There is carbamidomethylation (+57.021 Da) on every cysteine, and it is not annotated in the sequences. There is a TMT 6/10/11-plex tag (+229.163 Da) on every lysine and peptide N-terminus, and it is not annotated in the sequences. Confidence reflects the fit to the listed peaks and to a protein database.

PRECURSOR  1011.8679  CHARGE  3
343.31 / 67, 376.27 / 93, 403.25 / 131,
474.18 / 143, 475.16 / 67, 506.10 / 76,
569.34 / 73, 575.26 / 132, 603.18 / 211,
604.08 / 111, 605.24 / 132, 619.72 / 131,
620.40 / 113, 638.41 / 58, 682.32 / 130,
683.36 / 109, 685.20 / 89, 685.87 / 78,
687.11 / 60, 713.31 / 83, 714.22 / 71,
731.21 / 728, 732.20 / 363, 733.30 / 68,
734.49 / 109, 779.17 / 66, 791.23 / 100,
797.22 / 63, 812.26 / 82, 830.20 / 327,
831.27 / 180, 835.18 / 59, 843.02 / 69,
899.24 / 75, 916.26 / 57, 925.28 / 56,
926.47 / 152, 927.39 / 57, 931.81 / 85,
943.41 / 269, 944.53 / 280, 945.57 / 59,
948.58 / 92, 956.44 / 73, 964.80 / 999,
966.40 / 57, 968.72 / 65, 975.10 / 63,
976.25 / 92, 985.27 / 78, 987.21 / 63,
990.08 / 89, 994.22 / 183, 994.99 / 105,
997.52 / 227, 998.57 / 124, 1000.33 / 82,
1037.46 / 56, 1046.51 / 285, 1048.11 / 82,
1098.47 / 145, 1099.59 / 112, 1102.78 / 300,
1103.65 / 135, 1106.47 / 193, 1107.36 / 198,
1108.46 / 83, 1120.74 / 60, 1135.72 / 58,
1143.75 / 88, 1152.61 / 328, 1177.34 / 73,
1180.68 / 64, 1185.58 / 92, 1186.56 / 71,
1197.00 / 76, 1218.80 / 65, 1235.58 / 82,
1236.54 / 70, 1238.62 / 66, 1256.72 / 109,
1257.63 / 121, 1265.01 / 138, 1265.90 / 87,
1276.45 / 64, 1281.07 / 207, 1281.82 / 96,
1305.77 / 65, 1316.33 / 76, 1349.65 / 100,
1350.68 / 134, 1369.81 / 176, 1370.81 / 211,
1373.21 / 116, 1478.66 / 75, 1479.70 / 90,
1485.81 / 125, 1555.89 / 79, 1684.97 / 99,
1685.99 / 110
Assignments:
- 964.80: b16²⁺
- 731.21: y6
- 732.20: y6+i
- 1152.61: b19²⁺
- 830.20: y7
- 1102.78: b18²⁺
- 943.41: y8
- 997.52: b7
- 603.18: y5
- 1106.47: y9
- 831.27: y7+i
- 1369.81: b11
- 926.47: b6
- 1098.47: b8
- 474.18: y4
- 403.25: y3
- 682.32: b4
- 998.57: b7+i
- 1373.21: b23²⁺
- 1099.59: b8+i
- 604.08: y5+i
- 1256.72: b10
- 1349.65: y11
- 1185.58: b9
- 713.31: y6-H2O
- 1235.58: y10
- 1555.89: b13
- 1316.33: b22²⁺
- 1478.66: y12
- 569.34: b3
- 1186.56: b9+i
- 1236.54: y10+i
- 843.02: b14²⁺
- 1238.62: b10-H2O
- 927.39: b6+i
Proposed sequence: ILLLDEATSALDAENEYLVQEALDR
Confidence: 99%
Modified residues: only the fixed ones
Molecular formula: C130[13C]4H218N31[15N]O47
Monoisotopic mass: 3032.5757 Da
Precursor mass error: +2.0 ppm
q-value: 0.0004
Protein: ATP-binding cassette sub-family B member 10, mitochondrial (ABCB10, Q9NRK6)
Residues: 654-678
Taxon: Homo sapiens
Neutral mass: 3032.582 Da

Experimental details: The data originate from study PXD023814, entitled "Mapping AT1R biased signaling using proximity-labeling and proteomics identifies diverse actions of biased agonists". The sample analysed here came from Homo sapiens. The study maps proteins near the angiotensin II type 1 receptor (AT1R) after stimulation with six ligands of different bias (full agonist, partial agonist, G protein-biased and beta-arrestin-biased agonists) at 90 s, 10 min and 60 min, using APEX peroxidase proximity labeling in receptor-overexpressing cells. Biotinylated proteins were enriched and quantified by multiplexed TMT proteomics, with four independent experiments per time point. Sample details: material: cells (streptavidin-enriched proximity-labeled proteins); genotype: doxycycline-inducible AT1R-APEX overexpression; extract: biotin-streptavidin enrichment; method: TMT multiplexed labeling, Orbitrap. Cleaved with trypsin. Ion dissociation was performed by CID. The fragment scans are low resolution (about ±0.5 m/z).